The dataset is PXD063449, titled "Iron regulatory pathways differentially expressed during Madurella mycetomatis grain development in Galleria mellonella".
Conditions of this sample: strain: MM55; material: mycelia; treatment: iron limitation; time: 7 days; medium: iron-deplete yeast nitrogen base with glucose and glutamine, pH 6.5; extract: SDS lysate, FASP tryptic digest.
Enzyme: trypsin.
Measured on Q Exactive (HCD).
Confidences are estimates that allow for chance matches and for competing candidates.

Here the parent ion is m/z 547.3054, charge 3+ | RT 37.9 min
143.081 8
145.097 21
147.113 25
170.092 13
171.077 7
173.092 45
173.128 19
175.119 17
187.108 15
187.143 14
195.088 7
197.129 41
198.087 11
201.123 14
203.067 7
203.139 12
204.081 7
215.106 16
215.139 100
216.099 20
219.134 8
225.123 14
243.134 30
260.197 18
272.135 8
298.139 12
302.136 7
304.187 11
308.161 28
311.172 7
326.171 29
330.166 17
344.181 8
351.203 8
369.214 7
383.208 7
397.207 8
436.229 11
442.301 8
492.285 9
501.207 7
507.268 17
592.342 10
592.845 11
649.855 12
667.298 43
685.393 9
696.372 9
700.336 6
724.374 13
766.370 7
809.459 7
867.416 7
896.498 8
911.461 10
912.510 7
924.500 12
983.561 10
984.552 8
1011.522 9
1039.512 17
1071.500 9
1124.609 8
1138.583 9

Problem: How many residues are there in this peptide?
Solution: Residue count: 15.

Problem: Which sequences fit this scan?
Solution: ELVDSLAARPEAQLK
ID confidence: confident

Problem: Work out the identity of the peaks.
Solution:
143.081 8 none
145.097 21 none
147.113 25 y1
170.092 13 none
171.077 7 none
173.092 45 none
173.128 19 none
175.119 17 none
187.108 15 none
187.143 14 none
195.088 7 none
197.129 41 none
198.087 11 none
201.123 14 none
203.067 7 none
203.139 12 none
204.081 7 none
215.106 16 none
215.139 100 a2
216.099 20 none
219.134 8 none
225.123 14 b2-H2O
243.134 30 b2
260.197 18 y2
272.135 8 none
298.139 12 internal PEA
302.136 7 internal VDS
304.187 11 none
308.161 28 none
311.172 7 none
326.171 29 none
330.166 17 none
344.181 8 none
351.203 8 none
369.214 7 none
383.208 7 none
397.207 8 none
436.229 11 none
442.301 8 none
492.285 9 y9++
501.207 7 none
507.268 17 none
592.342 10 y11++
592.845 11 y11++ iso1
649.855 12 y12++
667.298 43 none
685.393 9 y6
696.372 9 none
700.336 6 none
724.374 13 none
766.370 7 none
809.459 7 none
867.416 7 none
896.498 8 none
911.461 10 none
912.510 7 none
924.500 12 none
983.561 10 y9
984.552 8 none
1011.522 9 none
1039.512 17 none
1071.500 9 none
1124.609 8 none
1138.583 9 none

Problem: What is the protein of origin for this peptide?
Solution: NEDD8-activating enzyme E1 catalytic subunit (MMYC01_204584, A0A175W580), residues 358 to 372.

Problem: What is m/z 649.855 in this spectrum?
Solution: The peak at m/z 649.855 belongs to y12++, i.e. the last 12 residues (DSLAARPEAQLK), charge 2+.

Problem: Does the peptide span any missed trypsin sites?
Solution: No missed sites.